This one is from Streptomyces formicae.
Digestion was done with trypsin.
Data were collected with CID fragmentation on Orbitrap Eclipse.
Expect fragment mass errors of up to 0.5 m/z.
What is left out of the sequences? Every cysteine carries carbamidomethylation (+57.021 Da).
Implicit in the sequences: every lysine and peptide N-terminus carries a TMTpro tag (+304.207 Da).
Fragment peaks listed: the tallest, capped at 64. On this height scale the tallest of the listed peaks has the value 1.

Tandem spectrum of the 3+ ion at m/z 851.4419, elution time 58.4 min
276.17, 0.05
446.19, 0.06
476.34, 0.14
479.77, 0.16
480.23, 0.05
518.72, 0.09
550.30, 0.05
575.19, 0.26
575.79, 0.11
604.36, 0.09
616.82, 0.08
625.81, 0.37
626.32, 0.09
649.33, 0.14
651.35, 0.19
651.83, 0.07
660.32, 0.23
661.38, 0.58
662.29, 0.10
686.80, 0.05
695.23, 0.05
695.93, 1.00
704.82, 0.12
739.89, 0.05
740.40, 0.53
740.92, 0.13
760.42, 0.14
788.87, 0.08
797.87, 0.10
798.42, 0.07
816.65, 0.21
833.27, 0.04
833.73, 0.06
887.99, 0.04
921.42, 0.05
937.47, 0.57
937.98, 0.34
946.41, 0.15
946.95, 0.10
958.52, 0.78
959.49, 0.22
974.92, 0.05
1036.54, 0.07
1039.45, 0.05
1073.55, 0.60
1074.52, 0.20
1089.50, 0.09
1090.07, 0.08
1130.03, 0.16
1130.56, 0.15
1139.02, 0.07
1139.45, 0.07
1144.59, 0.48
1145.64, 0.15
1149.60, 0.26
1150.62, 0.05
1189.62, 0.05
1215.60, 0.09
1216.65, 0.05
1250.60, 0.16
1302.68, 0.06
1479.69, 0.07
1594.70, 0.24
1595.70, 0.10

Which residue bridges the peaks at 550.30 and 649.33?
The two peaks differ by 99.03; this matches valine (V), residue mass 99.07.

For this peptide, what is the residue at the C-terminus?
Arginine, symbol R.

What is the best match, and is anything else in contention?
  SGTVGSQDITSAADPTVGQTVTR - 0.99

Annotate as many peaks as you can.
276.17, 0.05 y_2
446.19, 0.06 unknown
476.34, 0.14 y_4
479.77, 0.16 y_9++
480.23, 0.05 unknown
518.72, 0.09 b_8++
550.30, 0.05 b_3
575.19, 0.26 unknown
575.79, 0.11 unknown
604.36, 0.09 y_5
616.82, 0.08 unknown
625.81, 0.37 b_10++
626.32, 0.09 unknown
649.33, 0.14 b_4
651.35, 0.19 unknown
651.83, 0.07 y_13++
660.32, 0.23 b_11-H2O++
661.38, 0.58 y_6
662.29, 0.10 y_6 M+1
686.80, 0.05 unknown
695.23, 0.05 unknown
695.93, 1.00 b_12-H2O++
704.82, 0.12 b_12++
739.89, 0.05 unknown
740.40, 0.53 b_13++
740.92, 0.13 unknown
760.42, 0.14 y_7
788.87, 0.08 b_14-H2O++
797.87, 0.10 b_14++
798.42, 0.07 unknown
816.65, 0.21 y_16++
833.27, 0.04 unknown
833.73, 0.06 unknown
887.99, 0.04 b_16-H2O++
921.42, 0.05 b_7
937.47, 0.57 b_17-H2O++
937.98, 0.34 unknown
946.41, 0.15 b_17++
946.95, 0.10 unknown
958.52, 0.78 y_9
959.49, 0.22 y_9 M+1
974.92, 0.05 b_18++
1036.54, 0.07 b_8
1039.45, 0.05 unknown
1073.55, 0.60 y_10
1074.52, 0.20 y_10 M+1
1089.50, 0.09 b_20++
1090.07, 0.08 unknown
1130.03, 0.16 b_21-H2O++
1130.56, 0.15 unknown
1139.02, 0.07 b_21++
1139.45, 0.07 unknown
1144.59, 0.48 y_11
1145.64, 0.15 y_11 M+1
1149.60, 0.26 b_9
1150.62, 0.05 b_9 M+1
1189.62, 0.05 b_22++
1215.60, 0.09 y_12
1216.65, 0.05 y_12 M+1
1250.60, 0.16 b_10
1302.68, 0.06 y_13
1479.69, 0.07 b_13
1594.70, 0.24 b_14
1595.70, 0.10 b_14 M+1

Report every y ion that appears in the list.
y2, y4, y5, y6, y7, y9, y10, y11, y12, y13 and y16.

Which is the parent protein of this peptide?
Serine protease (KY5_1625c, A0A291Q580), residues 192 to 214.

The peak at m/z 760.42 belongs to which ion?
The identity of the m/z 760.42 peak is y_7: the last 7 residues (VGQTVTR), charge 1+.